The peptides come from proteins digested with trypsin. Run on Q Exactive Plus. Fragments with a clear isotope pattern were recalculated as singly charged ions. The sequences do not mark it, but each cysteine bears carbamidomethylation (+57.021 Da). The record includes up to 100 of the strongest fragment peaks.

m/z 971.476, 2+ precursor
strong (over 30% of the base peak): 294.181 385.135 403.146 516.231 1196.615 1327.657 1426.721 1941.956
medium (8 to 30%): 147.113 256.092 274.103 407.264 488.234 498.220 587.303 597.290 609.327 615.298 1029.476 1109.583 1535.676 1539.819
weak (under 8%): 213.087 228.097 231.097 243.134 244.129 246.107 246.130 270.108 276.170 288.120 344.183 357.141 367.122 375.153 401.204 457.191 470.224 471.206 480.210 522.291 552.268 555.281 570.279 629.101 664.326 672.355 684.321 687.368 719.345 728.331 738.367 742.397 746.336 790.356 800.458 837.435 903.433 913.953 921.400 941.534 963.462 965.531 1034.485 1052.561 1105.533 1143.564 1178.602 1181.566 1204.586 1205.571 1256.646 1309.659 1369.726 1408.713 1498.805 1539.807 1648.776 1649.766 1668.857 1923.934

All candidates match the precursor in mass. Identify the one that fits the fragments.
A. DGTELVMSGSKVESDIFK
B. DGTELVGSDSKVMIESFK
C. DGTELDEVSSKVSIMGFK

Answer: A
Compare the matched b and y ions: 25 for A, 13 for B and 10 for C.

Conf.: 99%
Matched peaks:
| m/z | ion |
|---|---|
| 147.113 | y1+ |
| 213.087 | int(TE-H2O) |
| 231.097 | int(TE) |
| 243.134 | int(EL) |
| 246.107 | a3+ |
| 256.092 | b3-H2O+ |
| 270.108 | int(GTE-H2O) |
| 274.103 | b3+ |
| 276.170 | y2-H2O+ |
| 288.120 | int(GTE) |
| 294.181 | y2+ |
| 344.183 | int(TEL) |
| 375.153 | a4+ |
| 385.135 | b4-H2O+ |
| 401.204 | int(GTEL) |
| 403.146 | b4+ |
| 407.264 | y3+ |
| 488.234 | a5+ |
| 498.220 | b5-H2O+ |
| 516.231 | b5+ |
| 522.291 | y4+ |
| 587.303 | a6+ |
| 597.290 | b6-H2O+ |
| 609.327 | y5+ |
| 615.298 | b6+ |
| 664.326 | y12++ |
| 728.331 | b7-H2O+ |
| 738.367 | y6+ |
| 746.336 | b7+ |
| 837.435 | y7+ |
| 913.953 | y17++ |
| 965.531 | y8+ |
| 1052.561 | y9+ |
| 1109.583 | y10+ |
| 1178.602 | y11-H2O+ |
| 1196.615 | y11+ |
| 1204.586 | b12+ |
| 1309.659 | y12-H2O+ |
| 1327.657 | y12+ |
| 1408.713 | y13-H2O+ |
| 1426.721 | y13+ |
| 1535.676 | b15+ |
| 1539.807 | y14+ |
| 1648.776 | b16+ |
| 1649.766 | b16+ M+1 |
| 1668.857 | y15+ |
| 1941.956 | prec+ |